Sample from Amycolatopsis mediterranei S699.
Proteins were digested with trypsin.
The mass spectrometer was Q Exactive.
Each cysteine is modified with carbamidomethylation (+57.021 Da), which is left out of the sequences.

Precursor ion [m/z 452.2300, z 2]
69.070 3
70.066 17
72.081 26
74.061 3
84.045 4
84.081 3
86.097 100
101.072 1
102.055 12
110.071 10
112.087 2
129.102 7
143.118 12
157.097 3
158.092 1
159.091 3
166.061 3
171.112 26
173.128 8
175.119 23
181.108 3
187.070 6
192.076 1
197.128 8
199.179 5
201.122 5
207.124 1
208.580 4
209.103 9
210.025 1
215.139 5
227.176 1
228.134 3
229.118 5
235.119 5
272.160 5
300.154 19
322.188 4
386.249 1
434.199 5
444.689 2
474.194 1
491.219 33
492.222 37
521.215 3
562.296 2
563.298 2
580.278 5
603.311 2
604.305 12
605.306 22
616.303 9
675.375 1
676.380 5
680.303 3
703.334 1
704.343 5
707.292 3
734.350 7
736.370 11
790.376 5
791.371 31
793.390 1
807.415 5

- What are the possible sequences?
  IGEIGGSDR (99%)

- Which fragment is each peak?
  84.045 (E-H2O immonium), 86.097 (L/I immonium), 102.055 (E immonium), 112.087 (R-NH3 immonium), 143.118 (a2), 158.092 (y1-NH3), 171.112 (b2), 175.119 (y1), 187.070 (internal GE), 228.134 (internal IGG), 272.160 (a3), 300.154 (b3), 434.199 (y4), 474.194 (y5-NH3), 491.219 (y5), 604.305 (y6)